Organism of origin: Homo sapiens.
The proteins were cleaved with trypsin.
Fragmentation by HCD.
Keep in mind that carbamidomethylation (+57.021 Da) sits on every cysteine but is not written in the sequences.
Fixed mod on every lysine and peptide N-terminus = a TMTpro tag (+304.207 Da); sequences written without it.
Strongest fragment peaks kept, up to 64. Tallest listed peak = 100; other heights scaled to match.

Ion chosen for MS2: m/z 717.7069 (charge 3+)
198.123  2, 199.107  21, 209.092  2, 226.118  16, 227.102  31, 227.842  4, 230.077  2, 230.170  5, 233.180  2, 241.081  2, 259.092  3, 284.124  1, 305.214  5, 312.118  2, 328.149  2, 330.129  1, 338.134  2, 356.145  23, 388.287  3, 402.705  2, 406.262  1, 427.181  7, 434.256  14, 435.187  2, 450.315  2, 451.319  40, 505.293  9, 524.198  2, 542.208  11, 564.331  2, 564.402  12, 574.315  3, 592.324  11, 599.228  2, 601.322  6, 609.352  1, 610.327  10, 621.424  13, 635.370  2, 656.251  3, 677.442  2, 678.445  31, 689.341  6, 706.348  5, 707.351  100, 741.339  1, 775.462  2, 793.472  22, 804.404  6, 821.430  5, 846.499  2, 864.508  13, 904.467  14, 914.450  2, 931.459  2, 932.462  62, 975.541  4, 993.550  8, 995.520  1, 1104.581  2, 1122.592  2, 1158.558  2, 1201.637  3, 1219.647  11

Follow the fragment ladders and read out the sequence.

The precursor at m/z 717.7069, charge 3+, has a neutral mass of 2150.099 Da.

y ladder from the C-terminus, baseline water + proton = 19.018:
y1 451.319: +432.301 = K(+304.21)
y2 564.402: +113.083 = L/I
y3 621.424: +57.022 = G
y4 678.445: +57.021 = G
y5 793.472: +115.027 = D
y6 864.508: +71.036 = A
y7 993.550: +129.042 = E
y8 1122.592: +129.042 = E
y9 1219.647: +97.055 = P
Going from the last y ion to the whole peptide (MH+): 931.46 = a gap, left open

From a start of one proton (1.007), the b ions read from the N-terminal end:
b1 434.256: +433.249 = E with the terminal +304.21
b2 505.293: +71.037 = A
b3 592.324: +87.031 = S
b4 707.351: +115.027 = D
b5 804.404: +97.053 = P
b6 932.462: +128.058 = Q
b8 1158.558: +226.096 = possibly E + P

The matched sequence, EASDPQPEEADGGLK, has a theoretical mass of 2150.099 Da. Note that the steps do not separate L from I.

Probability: 0.99
Fragment annotation: PQ-CO internal at 198.123; PE-CO internal at 199.107; PE-H2O internal at 209.092; PQ internal at 226.118; PE internal at 227.102; DGG internal at 230.077; EE-H2O internal at 241.081; EE internal at 259.092; intact tag at 305.214; EEA-H2O internal at 312.118; EEA internal at 330.129; PEE-H2O internal at 338.134; PEE internal at 356.145; a1+ at 406.262; PEEA internal at 427.181; b1+ at 434.256; y1+ at 451.319; b2+ at 505.293; PEEAD internal at 542.208; a3+ at 564.331; y2+ at 564.402; b3-H2O+ at 574.315; b3+ at 592.324; PEEADG internal at 599.228; y9-H2O++ at 601.322; y9++ at 610.327; y3+ at 621.424; y4+ at 678.445; b4-H2O+ at 689.341; b4+ at 707.351; y5-H2O+ at 775.462; y5+ at 793.472; b5+ at 804.404; y6-H2O+ at 846.499; y6+ at 864.508; a6+ at 904.467; b6-H2O+ at 914.450; b6+ at 932.462; y7-H2O+ at 975.541; y7+ at 993.550; y8-H2O+ at 1104.581; y8+ at 1122.592; b8+ at 1158.558; y9-H2O+ at 1201.637; y9+ at 1219.647